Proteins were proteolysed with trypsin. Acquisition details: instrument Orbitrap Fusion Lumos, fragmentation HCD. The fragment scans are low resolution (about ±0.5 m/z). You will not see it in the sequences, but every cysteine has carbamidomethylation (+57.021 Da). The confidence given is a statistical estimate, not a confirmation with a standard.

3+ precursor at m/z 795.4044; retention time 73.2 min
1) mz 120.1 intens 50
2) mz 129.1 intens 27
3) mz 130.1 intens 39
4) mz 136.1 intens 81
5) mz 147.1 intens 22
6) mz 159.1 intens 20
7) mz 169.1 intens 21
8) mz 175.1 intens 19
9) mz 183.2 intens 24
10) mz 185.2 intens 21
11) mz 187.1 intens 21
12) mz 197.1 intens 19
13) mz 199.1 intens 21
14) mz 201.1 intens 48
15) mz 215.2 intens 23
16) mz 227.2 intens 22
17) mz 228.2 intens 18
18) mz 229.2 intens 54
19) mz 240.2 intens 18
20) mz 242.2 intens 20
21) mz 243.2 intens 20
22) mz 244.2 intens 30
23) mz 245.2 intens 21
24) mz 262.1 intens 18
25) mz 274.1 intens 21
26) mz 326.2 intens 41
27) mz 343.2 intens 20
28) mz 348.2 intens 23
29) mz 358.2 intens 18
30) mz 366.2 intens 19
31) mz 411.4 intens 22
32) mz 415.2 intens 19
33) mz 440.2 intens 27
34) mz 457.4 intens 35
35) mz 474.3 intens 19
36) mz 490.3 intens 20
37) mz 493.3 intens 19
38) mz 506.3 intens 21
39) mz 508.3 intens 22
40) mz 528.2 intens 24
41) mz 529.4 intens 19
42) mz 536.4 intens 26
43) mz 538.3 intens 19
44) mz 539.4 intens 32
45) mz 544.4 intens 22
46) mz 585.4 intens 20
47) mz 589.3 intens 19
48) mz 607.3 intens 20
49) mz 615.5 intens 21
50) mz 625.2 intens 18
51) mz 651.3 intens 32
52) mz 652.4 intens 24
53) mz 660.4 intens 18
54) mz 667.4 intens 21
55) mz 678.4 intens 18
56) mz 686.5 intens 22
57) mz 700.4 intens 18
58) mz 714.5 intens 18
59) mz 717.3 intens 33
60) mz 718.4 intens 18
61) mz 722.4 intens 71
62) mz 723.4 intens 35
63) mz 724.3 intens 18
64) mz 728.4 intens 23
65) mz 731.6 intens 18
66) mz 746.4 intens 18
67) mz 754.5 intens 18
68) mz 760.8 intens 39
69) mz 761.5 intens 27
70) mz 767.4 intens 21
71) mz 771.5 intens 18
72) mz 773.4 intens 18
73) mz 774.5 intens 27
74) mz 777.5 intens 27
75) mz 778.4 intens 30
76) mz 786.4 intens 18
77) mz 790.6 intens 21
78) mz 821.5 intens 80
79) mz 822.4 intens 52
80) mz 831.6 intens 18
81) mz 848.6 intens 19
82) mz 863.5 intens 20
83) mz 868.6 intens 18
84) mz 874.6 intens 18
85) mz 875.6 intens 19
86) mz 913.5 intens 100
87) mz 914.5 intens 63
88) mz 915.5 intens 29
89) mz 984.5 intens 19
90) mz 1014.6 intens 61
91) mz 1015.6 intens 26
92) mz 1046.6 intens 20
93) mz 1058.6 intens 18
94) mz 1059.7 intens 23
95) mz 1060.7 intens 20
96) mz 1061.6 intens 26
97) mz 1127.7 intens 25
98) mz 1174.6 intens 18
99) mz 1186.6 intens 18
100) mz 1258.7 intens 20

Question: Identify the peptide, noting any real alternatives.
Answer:
- DVHDALAVYSDALTPVQDVLDK (confidence 0.99)

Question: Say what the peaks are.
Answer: 129.1 -> y(1)-H2O, 130.1 -> y(1)-NH3, 136.1 -> imm. Y, 147.1 -> y(1), 187.1 -> a(2), 197.1 -> b(2)-H2O, 215.2 -> b(2), 244.2 -> y(2)-H2O, 262.1 -> y(2), 326.2 -> b(6)++, 358.2 -> y(3)-NH3, 411.4 -> b(8)++, 457.4 -> y(8)++, 474.3 -> y(4), 536.4 -> b(10)++, 538.3 -> b(5), 589.3 -> y(5), 651.3 -> b(6), 700.4 -> y(6)-NH3, 717.3 -> y(6), 718.4 -> y(6) 13C, 722.4 -> b(7), 723.4 -> b(7) 13C, 821.5 -> b(8), 822.4 -> b(8) 13C, 913.5 -> y(8), 914.5 -> y(8) 13C, 984.5 -> b(9), 1014.6 -> y(9), 1015.6 -> y(9) 13C, 1127.7 -> y(10), 1186.6 -> b(11)